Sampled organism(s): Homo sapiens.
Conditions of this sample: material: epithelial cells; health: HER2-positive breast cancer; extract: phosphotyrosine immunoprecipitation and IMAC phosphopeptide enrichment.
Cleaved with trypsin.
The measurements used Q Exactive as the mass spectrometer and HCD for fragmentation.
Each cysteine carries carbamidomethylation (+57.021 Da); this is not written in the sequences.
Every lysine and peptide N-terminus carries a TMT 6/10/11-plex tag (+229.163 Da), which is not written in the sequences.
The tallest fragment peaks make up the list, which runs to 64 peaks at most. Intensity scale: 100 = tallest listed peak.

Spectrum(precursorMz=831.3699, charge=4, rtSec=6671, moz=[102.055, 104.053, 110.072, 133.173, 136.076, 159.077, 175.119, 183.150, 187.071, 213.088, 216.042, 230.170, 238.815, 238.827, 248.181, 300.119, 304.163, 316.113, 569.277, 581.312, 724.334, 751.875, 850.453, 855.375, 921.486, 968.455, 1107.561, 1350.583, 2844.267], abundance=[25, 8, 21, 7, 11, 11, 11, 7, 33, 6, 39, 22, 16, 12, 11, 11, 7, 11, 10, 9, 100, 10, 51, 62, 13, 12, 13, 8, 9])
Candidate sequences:
1. SYEDMIGEEVPSDQYY(ph)WAPLAQHER [60%]
2. SYEDMIGEEVPSDQY(ph)YWAPLAQHER [25%]
3. SYEDMIGEEVPS(ph)DQYYWAPLAQHER [5%]
Protein: Catenin delta-1 (CTNND1, O60716)
Position in protein: 320-344
Protein's organism: Homo sapiens
Precursor neutral mass: 3321.450 Da
Identified fragments, assuming the first:
175.119  y1
304.163  y2
569.277  y4
850.453  y7
921.486  y8
1107.561  y9
1350.583  y10
724.334  b4
855.375  b5
968.455  b6
581.312  a3
159.077  int(GE-CO)
187.071  int(GE)
300.119  int(PSD)
316.113  int(GEE)
102.055  immonium E
104.053  immonium M
110.072  immonium H
136.076  immonium Y
216.042  immonium Y(ph)
230.170  whole tag